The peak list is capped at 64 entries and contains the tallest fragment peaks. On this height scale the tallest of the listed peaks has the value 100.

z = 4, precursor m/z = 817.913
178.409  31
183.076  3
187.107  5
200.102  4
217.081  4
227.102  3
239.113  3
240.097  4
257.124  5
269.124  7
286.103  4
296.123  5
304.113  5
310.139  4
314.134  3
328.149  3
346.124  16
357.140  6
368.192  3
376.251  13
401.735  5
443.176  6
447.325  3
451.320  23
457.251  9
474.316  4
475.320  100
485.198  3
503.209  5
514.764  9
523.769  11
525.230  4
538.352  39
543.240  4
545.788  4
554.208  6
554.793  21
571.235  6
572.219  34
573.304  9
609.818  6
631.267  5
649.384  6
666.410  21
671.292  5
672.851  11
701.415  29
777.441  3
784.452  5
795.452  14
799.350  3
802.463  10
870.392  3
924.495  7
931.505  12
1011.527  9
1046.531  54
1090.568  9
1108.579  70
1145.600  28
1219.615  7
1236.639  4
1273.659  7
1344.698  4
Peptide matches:
1. (tmtpro)-AVPETEDVQASVSDTAQQPSEEQSK(tmtpro) | very high, 99%
Mods: a TMTpro tag on the N-terminus and a TMTpro tag on K25
Formula: C124[13C]14H224N32[15N]4O54
Intensity explained: 81%
Bonds covered: 17 of 24
Species: Homo sapiens
Stretches of unproven order: P3-E4, S11-Q17
Peak identities:
internal SV 187.107
internal QA 200.102
internal DT 217.081
internal PE 227.102
internal QQ 257.124
internal SDT-H2O 286.103
internal PSE-H2O 296.123
internal SDT 304.113
internal PET-H2O 310.139
internal PSE 314.134
internal PET 328.149
internal TED 346.124
b1 376.251
internal PSEE 443.176
a2 447.325
y1 451.320
b2 475.320
y2 538.352
y7-H2O++ 545.788
y7++ 554.793
internal PSEEQ 571.235
internal PETED 572.219
y8-H2O++ 609.818
y3-NH3 649.384
y3 666.410
internal PETEDV 671.292
b4 701.415
y4-H2O 777.441
b5-H2O 784.452
y4 795.452
b5 802.463
y5 924.495
b6 931.505
y6 1011.527
b7 1046.531
y7-H2O 1090.568
y7 1108.579
b8 1145.600
y8-NH3 1219.615
y8 1236.639
b9 1273.659
b10 1344.698

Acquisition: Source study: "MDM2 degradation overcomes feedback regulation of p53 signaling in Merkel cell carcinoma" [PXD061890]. The sample is from Homo sapiens. Peptides were produced with trypsin as the protease. Instrument used: Orbitrap Fusion Lumos. Fragmentation used: HCD.